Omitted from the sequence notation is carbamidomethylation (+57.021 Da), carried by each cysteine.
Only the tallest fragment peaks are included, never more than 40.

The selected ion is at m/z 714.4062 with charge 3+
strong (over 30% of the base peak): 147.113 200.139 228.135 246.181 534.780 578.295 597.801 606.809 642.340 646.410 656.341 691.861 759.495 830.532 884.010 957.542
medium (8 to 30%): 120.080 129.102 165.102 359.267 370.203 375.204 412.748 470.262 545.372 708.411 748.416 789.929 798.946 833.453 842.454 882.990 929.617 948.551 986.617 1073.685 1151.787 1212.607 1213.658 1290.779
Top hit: NLFHRAISESGVALTSVLVK
Match probability: 99%
Other possibilities: n/a
Chemical formula: C96H161N27O28 | Error: -1.7 ppm | Order not fixed by the main ion series: N1-L2, H4-A6, I7-S8
Peak annotations: 200.139 = a(2) | 957.542 = y(18)^2 | 830.532 = y(8) | 606.809 = b(11)^2 | 691.861 = b(13)^2 | 759.495 = y(7) | 646.410 = y(6) | 228.135 = b(2) | 656.341 = b(12)^2 | 578.295 = b(10)^2 | 147.113 = y(1) | 534.780 = b(9)^2 | 884.010 = y(17)^2 | 246.181 = y(2) | 597.801 = b(11)-18^2 | 1212.607 = b(11) | 986.617 = y(10) | 370.203 = b(6)^2 | 129.102 = y(1)-18 | 120.080 = immonium F | 948.551 = y(18)-18^2 | 842.454 = b(16)^2 | 748.416 = b(14)^2 | 708.411 = prec-18^3 | 545.372 = y(5) | 470.262 = b(8)^2 | 929.617 = y(9) | 375.204 = b(3) | 789.929 = b(15)-18^2 | 359.267 = y(3)

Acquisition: The sample was obtained from Homo sapiens. The proteins underwent trypsin digestion. Method used for fragmentation: HCD.